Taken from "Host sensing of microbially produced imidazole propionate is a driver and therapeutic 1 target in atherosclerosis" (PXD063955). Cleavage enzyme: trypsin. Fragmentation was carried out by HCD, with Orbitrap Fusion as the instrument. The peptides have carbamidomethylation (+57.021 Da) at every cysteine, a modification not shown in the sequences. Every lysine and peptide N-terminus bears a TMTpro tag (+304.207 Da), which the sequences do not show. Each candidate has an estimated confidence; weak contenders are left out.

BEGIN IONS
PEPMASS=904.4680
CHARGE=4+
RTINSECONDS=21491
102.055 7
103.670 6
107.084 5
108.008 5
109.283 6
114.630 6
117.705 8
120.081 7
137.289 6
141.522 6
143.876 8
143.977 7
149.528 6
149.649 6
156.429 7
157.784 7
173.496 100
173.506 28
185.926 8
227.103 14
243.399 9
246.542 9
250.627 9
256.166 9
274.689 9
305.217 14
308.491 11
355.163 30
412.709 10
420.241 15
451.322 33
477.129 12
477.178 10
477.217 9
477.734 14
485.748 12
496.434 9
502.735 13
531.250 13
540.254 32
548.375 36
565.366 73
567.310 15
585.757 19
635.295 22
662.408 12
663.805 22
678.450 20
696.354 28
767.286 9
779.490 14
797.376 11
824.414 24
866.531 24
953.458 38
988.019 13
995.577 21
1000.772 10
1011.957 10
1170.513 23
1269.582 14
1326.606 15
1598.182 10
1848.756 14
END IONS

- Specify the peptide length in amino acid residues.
  The peptide is 27 residues long.

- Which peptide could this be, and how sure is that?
    DFEQECGVGVVVTPEQIEEAVESTINK	confident, 99%

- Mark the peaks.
  y1 at 451.32; y2 at 565.37; y3 at 678.45; y4 at 779.49; y5 at 866.53; y6 at 995.58; b1 at 420.24; b2 at 567.31; b3 at 696.35; b4 at 824.41; b5 at 953.46; b7 at 1170.51; b8 at 1269.58; b9 at 1326.61; y15-17^2 at 988.02; int. VGV at 256.17; int. PEQ at 355.16; immonium E at 102.06; immonium F at 120.08; cleaved tag at 305.22

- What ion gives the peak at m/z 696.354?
  mz=696.354; ion=b3; description=the first 3 residues (DFE), charge 1+

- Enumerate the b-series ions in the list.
  b1, b2, b3, b4, b5, b7, b8 and b9.